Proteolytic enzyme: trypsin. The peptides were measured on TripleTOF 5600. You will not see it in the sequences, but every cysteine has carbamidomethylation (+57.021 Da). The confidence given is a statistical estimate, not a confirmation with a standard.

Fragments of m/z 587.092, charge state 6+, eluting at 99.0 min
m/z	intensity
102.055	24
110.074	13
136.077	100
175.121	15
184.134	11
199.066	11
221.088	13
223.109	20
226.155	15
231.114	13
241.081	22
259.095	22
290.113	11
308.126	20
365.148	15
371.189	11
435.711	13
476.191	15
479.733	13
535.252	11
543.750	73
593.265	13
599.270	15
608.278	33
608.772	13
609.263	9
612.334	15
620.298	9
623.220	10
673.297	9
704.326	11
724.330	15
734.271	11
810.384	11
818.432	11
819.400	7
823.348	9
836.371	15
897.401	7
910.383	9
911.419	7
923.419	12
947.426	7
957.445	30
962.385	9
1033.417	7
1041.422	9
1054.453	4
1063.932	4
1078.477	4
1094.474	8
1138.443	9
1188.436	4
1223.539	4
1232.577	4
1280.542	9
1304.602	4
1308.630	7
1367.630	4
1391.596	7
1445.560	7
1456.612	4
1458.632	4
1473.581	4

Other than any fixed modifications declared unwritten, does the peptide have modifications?
No modification to report.

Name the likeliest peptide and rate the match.
SGYGEEEESGYREPKPTYNEEESEESGHRR
How sure: almost certain
Competing matches: none in contention

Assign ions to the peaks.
[(175.121, "y1"), (612.334, "y5"), (371.189, "y6++"), (435.711, "y7++"), (957.445, "y8"), (543.750, "y9++"), (608.278, "y10++"), (1458.632, "y12"), (910.383, "y15++"), (308.126, "b3"), (365.148, "b4"), (623.220, "b6"), (1188.436, "b11"), (1473.581, "b13"), (599.270, "b16+++"), (290.113, "b3-H2O"), (734.271, "b7-H2O"), (1078.477, "b19-H2O++"), (226.155, "PK internal"), (241.081, "EE-H2O internal"), (259.095, "EE internal"), (102.055, "imm E"), (110.074, "imm H"), (136.077, "imm Y")]

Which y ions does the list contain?
y1, y5, y6, y7, y8, y9, y10, y12 and y15.

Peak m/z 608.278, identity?
The annotation at m/z 608.278 is y10++, which stands for the last 10 residues (EESEESGHRR), charge 2+.

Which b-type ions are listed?
b3, b4, b6, b11, b13 and b16.